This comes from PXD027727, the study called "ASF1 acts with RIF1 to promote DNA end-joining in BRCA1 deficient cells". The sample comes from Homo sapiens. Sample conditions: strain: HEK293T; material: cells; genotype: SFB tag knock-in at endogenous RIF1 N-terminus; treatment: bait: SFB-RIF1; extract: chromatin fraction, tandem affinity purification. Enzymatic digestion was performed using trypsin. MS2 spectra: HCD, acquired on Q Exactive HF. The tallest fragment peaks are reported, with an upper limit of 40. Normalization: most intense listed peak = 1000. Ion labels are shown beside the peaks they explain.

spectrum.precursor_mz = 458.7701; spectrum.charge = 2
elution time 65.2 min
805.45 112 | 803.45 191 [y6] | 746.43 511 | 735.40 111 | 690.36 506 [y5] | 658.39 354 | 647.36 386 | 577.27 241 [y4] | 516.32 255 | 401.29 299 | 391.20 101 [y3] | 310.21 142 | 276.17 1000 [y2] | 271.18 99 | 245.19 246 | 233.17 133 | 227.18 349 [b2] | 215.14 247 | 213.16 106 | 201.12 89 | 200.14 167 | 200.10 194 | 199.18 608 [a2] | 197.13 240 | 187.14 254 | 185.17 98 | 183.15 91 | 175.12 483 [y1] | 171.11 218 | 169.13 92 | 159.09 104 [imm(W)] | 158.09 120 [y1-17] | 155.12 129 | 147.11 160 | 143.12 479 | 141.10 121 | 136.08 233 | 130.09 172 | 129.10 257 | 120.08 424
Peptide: ILLWDTR
Match confidence: high
Alternatives: n/a
Modified residues: none | Chemical formula: C43H69N11O11 | Calculated mass: 915.5178 Da | Intensity explained: 37% | Observed mass: 915.526 Da
Likely co-fragmented peptide: AVVMDLLR (2+, m/z 458.77): 171.11 -> b2, 401.29 -> y3, 516.32 -> y4, 647.36 -> y5, 746.43 -> y6